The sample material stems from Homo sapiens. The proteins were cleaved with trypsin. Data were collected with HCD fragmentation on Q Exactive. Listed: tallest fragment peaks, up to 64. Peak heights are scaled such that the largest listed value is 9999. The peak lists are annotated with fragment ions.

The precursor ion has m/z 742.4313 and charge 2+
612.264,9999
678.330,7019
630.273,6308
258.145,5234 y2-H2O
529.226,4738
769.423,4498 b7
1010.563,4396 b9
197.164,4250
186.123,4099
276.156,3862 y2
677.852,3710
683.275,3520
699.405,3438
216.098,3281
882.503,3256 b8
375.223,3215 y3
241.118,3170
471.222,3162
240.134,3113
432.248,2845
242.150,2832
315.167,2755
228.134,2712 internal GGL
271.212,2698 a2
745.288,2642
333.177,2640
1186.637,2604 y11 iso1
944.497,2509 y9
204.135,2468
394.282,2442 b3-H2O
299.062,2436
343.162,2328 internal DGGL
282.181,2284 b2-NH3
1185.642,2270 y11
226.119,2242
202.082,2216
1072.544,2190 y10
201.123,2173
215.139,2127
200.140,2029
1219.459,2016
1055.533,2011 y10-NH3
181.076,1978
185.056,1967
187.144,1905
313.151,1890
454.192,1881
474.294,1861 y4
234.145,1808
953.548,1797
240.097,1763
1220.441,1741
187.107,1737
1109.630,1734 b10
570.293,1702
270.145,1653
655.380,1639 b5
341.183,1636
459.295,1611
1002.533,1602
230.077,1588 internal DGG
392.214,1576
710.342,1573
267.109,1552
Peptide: K(cam)ILQDGGLQVVEK [fairly high]
Modifications: carbamidomethylation on K1
Calculated monoisotopic mass: 1482.8406 Da
Precursor mass error: +5.0 ppm
Share of listed intensity explained: 31%
Bonds covered: 9 of 12